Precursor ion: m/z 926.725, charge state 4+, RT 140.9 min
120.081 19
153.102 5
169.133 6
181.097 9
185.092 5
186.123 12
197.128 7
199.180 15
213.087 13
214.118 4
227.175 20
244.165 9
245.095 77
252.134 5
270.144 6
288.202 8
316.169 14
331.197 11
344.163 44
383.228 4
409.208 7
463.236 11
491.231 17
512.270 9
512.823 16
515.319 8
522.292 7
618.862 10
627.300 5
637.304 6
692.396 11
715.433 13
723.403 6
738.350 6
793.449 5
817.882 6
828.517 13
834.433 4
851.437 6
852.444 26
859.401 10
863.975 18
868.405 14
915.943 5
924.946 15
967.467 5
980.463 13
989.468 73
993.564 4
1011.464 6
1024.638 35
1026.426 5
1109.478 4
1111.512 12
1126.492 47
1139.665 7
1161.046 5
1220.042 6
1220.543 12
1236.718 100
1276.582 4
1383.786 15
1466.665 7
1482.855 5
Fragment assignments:
244.165: y2 +PK
515.319: y5 +AVT
715.433: y7 +SI
828.517: y8 +I
1024.638: y10 +PV
512.823: y10++
1139.665: y11 +D
1236.718: y12 +P
618.862: y12++
1383.786: y13 +F
692.396: y13++
1482.855: y14 +V
863.975: y16++ +PM(ox)
214.118: b2 +NV
637.304: b6
738.350: b7 +T
851.437: b8 +L
1011.464: b9 +C(cam)
1126.492: b10 +D
1466.665: b13 +PDK
817.882: b15++ +PA
868.405: b16++ +T
924.946: b17++ +L
989.468: b18++ +E
1111.512: b20++ +PM(ox)
1161.046: b21++ +V
859.401: b16-H2O++
915.943: b17-H2O++
980.463: b18-H2O++
186.123: a2
169.133: int. PV-CO
185.092: int. DP-CO
197.128: int. PV
213.087: int. DP
245.095: int. PM(ox)
252.134: int. PAT-H2O
270.144: int. PAT
344.163: int. PM(ox)V
383.228: int. PATL
409.208: int. PDPV
491.231: int. PM(ox)VF
512.270: int. PATLE
522.292: int. PDPVI
120.081: Imm-F
Call: NVQTGHTLC(cam)DPDKPATLEPM(ox)VFPDPVISIAVTPK (confidence 99%)
Modified residues: carbamidomethylation on C9 and oxidation on M20 | Chemical formula: C164H263N41O52S2 | Calculated monoisotopic mass: 3702.8637 Da | Share of listed intensity explained: 80% | Cleavages seen: 20 of 33 | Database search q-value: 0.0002 | Measured neutral mass: 3702.871 Da

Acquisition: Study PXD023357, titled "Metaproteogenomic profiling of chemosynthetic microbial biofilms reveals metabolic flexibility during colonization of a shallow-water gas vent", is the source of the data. Sample details: organism: microbial mat metagenome (Epsilon- and Gammaproteobacteria); material: filamentous microbial biofilm; setting: shallow-water marine gas vent, about 3 m depth; extract: total protein, Laemmli buffer and urea, in-gel trypsin digest; method: label-free nanoLC-MS/MS, C18, Q Exactive HF, data-dependent acquisition. Enzymatic digestion was performed using trypsin.